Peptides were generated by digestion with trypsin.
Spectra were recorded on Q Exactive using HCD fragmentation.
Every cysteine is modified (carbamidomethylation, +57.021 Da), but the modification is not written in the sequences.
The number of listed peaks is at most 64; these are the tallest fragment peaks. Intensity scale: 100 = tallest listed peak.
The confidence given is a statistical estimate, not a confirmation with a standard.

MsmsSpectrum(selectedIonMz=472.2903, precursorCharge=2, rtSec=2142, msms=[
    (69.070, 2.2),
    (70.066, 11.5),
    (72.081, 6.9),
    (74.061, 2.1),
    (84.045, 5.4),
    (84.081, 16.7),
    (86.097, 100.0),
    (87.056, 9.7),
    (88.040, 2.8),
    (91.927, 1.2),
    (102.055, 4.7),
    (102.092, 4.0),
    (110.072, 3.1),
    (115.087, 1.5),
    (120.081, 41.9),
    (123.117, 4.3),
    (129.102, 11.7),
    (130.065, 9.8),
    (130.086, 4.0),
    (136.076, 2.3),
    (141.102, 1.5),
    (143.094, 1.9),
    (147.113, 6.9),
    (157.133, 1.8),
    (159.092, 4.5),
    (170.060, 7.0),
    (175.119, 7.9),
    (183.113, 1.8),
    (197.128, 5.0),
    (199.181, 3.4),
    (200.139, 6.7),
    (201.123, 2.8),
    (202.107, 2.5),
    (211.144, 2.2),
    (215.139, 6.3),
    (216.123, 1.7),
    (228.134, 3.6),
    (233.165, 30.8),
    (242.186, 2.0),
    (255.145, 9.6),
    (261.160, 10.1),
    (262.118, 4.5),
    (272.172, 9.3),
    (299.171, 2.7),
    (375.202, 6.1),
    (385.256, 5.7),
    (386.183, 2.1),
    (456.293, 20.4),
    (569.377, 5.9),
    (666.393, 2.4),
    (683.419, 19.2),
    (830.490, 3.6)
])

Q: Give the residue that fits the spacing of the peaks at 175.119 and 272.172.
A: Here the gap is 97.053, a match for proline (P) with its residue mass of 97.053.

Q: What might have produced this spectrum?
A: LFNIALPR [0.99]

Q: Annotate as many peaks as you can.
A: 70.066 is imm(P), 86.097 is imm(L/I), 87.056 is imm(N), 120.081 is imm(F), 175.119 is y1, 200.139 is internal NI-CO, 211.144 is internal LP, 228.134 is internal NI, 233.165 is a2, 255.145 is y2-NH3, 261.160 is b2, 262.118 is internal FN, 272.172 is y2, 299.171 is internal NIA, 375.202 is b3, 385.256 is y3, 456.293 is y4, 569.377 is y5, 666.393 is y6-NH3, 683.419 is y6, 830.490 is y7

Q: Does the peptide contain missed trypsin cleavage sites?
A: It has none.